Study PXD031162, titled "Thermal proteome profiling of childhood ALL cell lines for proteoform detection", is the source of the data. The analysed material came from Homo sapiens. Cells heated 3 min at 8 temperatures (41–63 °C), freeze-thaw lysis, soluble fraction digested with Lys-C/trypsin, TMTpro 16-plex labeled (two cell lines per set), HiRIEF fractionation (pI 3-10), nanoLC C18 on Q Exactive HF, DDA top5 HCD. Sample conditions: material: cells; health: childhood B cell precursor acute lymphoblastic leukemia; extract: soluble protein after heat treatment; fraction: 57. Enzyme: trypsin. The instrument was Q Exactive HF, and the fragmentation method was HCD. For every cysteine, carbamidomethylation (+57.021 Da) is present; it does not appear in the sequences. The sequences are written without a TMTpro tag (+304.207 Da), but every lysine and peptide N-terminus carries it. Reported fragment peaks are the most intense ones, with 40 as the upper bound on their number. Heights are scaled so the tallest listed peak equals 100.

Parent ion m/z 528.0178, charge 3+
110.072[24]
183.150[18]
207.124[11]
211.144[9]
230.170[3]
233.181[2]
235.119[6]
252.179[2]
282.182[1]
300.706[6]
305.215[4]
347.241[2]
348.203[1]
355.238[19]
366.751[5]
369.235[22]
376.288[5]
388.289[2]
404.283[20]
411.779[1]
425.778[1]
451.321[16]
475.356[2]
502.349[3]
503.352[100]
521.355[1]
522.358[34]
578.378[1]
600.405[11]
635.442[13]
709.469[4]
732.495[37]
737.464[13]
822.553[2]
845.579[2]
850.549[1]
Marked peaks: 451.321 y1, 522.358 y2, 635.442 y3, 732.495 y4, 366.751 y4++, 845.579 y5, 404.283 b1, 503.352 b2, 600.405 b3, 737.464 b4, 369.235 b4++, 850.549 b5, 425.778 b5++, 376.288 a1, 475.356 a2, 709.469 a4, 822.553 a5, 183.150 int LP-CO, 207.124 int PH-CO, 211.144 int LP, 235.119 int PH, 282.182 int PLA, 348.203 int PHL, 110.072 H immonium, 305.215 tag ion
Best match: VVPHLPLAK
Confidence: 99%
Mods: only the fixed ones
Elemental formula: C63[13C]14H130N14[15N]4O16
Theoretical neutral mass: 1581.0263 Da
Backbone bonds with an ion: 8 of 8
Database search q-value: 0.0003
Protein match: Zinc finger ZZ-type and EF-hand domain-containing protein 1 (ZZEF1, O43149)
Protein's organism: Homo sapiens
Measured neutral mass: 1581.032 Da